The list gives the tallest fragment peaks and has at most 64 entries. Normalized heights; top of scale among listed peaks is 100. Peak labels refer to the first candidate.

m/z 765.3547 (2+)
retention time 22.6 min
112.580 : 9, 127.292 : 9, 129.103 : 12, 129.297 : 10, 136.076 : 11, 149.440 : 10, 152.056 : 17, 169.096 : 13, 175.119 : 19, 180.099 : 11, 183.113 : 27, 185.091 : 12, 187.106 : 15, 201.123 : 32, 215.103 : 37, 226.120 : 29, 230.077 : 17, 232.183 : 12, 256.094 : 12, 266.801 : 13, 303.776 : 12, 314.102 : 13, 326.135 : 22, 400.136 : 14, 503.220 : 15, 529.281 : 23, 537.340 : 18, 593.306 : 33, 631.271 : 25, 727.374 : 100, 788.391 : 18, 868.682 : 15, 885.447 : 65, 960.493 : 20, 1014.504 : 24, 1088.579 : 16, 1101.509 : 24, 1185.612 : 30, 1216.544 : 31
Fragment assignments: 175.119 -> y1 +R; 529.281 -> y4 +PQE; 727.374 -> y6 +PT; 885.447 -> y8 +GT; 1014.504 -> y9 +E; 1101.509 -> y10 +S; 1216.544 -> y11 +D; 215.103 -> b2 +VD; 187.106 -> a2
Proposed sequence: VDVDSEGTPTPQER - near certain
Molecular formula: C62H100N18O27
Precursor mass error: -3.7 ppm
Cleavages seen: 8 of 13
Neutral mass: 1528.695 Da
Order taken from the database: V1-D2, G7-T8, P9-T10, P11-E13

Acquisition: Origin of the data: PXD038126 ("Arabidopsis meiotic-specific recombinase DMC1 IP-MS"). Species of origin: Arabidopsis thaliana. The study searched for regulators of the meiotic recombinase DMC1 stability in Arabidopsis by anti-FLAG immunoprecipitation-mass spectrometry of DMC1-FLAG transgenic plants, with empty-vector (FLAG) plants used to remove background interactors. Candidate interactors were analysed for GO enrichment and DMC1 ubiquitination sites were mapped. Digest: trypsin. Measured on Orbitrap Fusion Lumos (HCD).